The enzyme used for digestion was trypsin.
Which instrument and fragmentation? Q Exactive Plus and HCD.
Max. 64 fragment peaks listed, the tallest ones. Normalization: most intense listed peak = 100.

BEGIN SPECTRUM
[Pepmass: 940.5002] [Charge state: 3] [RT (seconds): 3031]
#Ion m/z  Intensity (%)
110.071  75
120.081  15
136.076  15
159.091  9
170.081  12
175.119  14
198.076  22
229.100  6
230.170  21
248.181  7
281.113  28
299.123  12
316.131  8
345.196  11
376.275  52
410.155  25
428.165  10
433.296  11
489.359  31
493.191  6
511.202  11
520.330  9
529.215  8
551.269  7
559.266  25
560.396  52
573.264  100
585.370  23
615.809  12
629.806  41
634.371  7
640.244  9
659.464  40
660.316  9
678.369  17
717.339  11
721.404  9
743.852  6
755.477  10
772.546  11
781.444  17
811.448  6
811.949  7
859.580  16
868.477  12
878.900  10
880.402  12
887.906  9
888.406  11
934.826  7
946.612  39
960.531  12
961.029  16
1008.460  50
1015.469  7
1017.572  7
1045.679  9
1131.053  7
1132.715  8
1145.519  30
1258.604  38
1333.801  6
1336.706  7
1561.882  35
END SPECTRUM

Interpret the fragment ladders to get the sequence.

For precursor m/z 940.5002 and charge 3+: neutral mass 2818.479 Da.

We read the y series from the C-terminus, starting from water plus a proton (19.018):
y1 376.275: +357.257 = K(+229.16)
y2 489.359: +113.084 = L/I
y3 560.396: +71.037 = A
y4 659.464: +99.068 = V
y5 772.546: +113.082 = L/I
y6 859.580: +87.034 = S
y7 946.612: +87.032 = S
y8 1045.679: +99.067 = V
y9 1132.715: +87.036 = S
y 1561.882: +429.167 = an open gap
Interval from the last y ion to the full peptide (MH+): 1257.60 = an open gap

Here is the b series, read from the N-terminus and starting from a proton (1.007):
b1 345.196: +344.189 = D with the terminal +229.16
b3 660.316: +315.120 = a gap consistent with E + W
b4 717.339: +57.023 = G
b5 880.402: +163.063 = Y
b6 1008.460: +128.058 = Q
b7 1145.519: +137.059 = H
b8 1258.604: +113.085 = L/I

These steps get as far as (tmt)-D[gap 315.120]GYQHL[gap 429.167]SVSSLVALK(tmt), leaving the gaps open. L = Leu or Ile.

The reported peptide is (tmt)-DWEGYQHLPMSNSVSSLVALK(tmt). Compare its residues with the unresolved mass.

- WE: calculated 315.122, observed 315.120
- PMSN: calculated 429.168, observed 429.167
The peptide's calculated mass is 2818.473 Da.

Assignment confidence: confident
Ion assignments: 110.071 (Imm-H) | 136.076 (Imm-Y) | 159.091 (Imm-W) | 229.100 (int. PM) | 230.170 (tag ion) | 316.131 (int. WE) | 345.196 (b1+) | 376.275 (y1+) | 489.359 (y2+) | 560.396 (y3+) | 573.264 (b7++) | 629.806 (b8++) | 659.464 (y4+) | 660.316 (b3+) | 717.339 (b4+) | 743.852 (b10++) | 772.546 (y5+) | 781.444 (y13++) | 859.580 (y6+) | 878.900 (b13-H2O++) | 880.402 (b5+) | 887.906 (b13++) | 888.406 (b13++ M+1) | 934.826 (parent-NH3+++) | 946.612 (y7+) | 1008.460 (b6+) | 1015.469 (b16-H2O++) | 1045.679 (y8+) | 1132.715 (y9+) | 1145.519 (b7+) | 1258.604 (b8+) | 1561.882 (y13+)